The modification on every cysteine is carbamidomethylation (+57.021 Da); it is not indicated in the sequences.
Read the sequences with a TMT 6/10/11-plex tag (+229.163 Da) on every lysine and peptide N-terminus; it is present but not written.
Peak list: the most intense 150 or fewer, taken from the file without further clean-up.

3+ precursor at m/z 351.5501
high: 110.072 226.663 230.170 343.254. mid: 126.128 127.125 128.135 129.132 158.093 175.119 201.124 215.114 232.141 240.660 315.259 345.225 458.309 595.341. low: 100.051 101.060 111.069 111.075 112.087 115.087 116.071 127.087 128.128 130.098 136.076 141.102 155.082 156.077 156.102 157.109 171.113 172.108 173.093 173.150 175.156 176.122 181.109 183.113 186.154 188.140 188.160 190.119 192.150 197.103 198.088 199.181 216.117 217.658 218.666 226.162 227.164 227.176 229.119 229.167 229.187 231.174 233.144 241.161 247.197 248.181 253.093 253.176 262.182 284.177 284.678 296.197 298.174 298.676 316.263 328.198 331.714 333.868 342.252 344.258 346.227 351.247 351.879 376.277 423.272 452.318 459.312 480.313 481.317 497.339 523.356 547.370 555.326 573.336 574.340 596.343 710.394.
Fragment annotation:
175.119  y1
232.141  y2
345.225  y3
458.309  y4
573.336  y5
710.394  y6
343.254  b1
480.313  b2
240.660  b2++
595.341  b3
298.174  b3++
157.109  y1-H2O
158.093  y1-NH3
215.114  y2-NH3
328.198  y3-NH3
555.326  y5-H2O
315.259  a1
452.318  a2
171.113  int. IG
199.181  int. LI-CO
201.124  int. DL-CO
227.176  int. LI
229.119  int. DL
253.093  int. HD
110.072  imm H
112.087  imm R-NH3
230.170  intact tag
126.128  reporter ion
127.125  reporter ion
128.128  reporter ion
128.135  reporter ion
129.132  reporter ion
111.075  imm H isotope
176.122  y1 isotope
216.117  y2-NH3 isotope
231.174  intact tag isotope
233.144  y2 isotope
241.161  b2++ isotope
298.676  b3++ isotope
316.263  a1 isotope
344.258  b1 isotope
346.227  y3 isotope
459.312  y4 isotope
481.317  b2 isotope
574.340  y5 isotope
596.343  b3 isotope
Best match: LHDLIGR
Confidence in the match: very high
Modified residues: only the fixed ones
Matched intensity: 82%
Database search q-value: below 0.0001
Order not shown by the fragments: none

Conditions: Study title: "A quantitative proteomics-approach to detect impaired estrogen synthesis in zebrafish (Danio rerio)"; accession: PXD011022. Organism of origin: Danio rerio. The sample: material: testis; time: 21 days exposure. Protease for the digest: trypsin. The mass spectrometer was Q Exactive.